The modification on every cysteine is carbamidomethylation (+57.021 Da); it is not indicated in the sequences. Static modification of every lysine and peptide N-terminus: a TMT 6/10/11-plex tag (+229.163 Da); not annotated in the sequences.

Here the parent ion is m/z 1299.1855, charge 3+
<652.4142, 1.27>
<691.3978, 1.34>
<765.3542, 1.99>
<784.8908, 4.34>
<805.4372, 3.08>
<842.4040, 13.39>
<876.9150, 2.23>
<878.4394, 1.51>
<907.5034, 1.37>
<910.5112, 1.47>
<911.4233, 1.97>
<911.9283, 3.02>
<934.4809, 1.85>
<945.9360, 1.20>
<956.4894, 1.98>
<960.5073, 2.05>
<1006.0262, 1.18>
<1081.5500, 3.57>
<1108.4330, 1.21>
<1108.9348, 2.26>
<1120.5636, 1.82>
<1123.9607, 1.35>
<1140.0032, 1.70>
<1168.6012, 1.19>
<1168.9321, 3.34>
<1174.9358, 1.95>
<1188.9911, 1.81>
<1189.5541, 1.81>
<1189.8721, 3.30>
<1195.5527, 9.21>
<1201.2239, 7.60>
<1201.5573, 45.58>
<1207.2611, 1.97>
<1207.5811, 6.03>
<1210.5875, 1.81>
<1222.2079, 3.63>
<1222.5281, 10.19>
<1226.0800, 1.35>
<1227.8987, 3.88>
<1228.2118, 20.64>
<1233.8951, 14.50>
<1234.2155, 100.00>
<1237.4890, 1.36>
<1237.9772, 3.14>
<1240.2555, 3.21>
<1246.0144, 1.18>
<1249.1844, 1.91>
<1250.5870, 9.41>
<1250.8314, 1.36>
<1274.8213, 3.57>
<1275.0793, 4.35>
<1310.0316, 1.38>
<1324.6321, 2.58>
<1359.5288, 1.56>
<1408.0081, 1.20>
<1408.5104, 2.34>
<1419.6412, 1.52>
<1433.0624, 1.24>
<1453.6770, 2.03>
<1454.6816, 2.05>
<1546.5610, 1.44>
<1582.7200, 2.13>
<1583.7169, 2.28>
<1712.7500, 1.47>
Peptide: CNFNIIERYEDS[Phospho]S[Phospho]S[Phospho]EEENEFENNNSK, probability 0.90
Precursor error: -1.7 ppm; Explained intensity: 16%; Bond coverage: 13 of 25; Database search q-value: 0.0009; Protein's organism: Plasmodium falciparum; Measured neutral mass: 3894.535 Da; Stretches of unproven order: C1-N4, I6-E7, R8-E10, S12-E15, N23-K26
Marked peaks: 842.4040: b11^2; 784.8908: b10^2; 1081.5500: y7; 805.4372: y5; 1324.6321: y9; 1408.5104: b19^2 iso1; 1583.7169: y11 iso1; 1108.9348: b15-H3PO4^2 iso1; 876.9150: b12-H3PO4^2; 1582.7200: y11; 1454.6816: y10 iso1; 1453.6770: y10; 765.3542: b4; 934.4809: y6; 1120.5636: b7; 1210.5875: y8; 878.4394: b5; 691.3978: y4; 1108.4330: b15-H3PO4^2; 1408.0081: b19^2

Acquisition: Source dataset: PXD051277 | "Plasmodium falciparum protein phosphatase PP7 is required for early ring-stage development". Sampled organism(s): Plasmodium falciparum 3D7. Sample conditions: strain: 3D7 DiCre PP7-HA:loxP; material: schizonts (saponin-lysed parasite pellet); medium: RPMI 1640 with Albumax II in human erythrocytes; extract: SMOAC phosphopeptide enrichment, basic reversed-phase fractionation; tmt channels: vehicle (DMSO) vs rapamycin-induced PP7 disruption, 5 each; fraction: fraction 4. Protease used: trypsin. The spectra come from Orbitrap Eclipse, and fragmentation was by CID.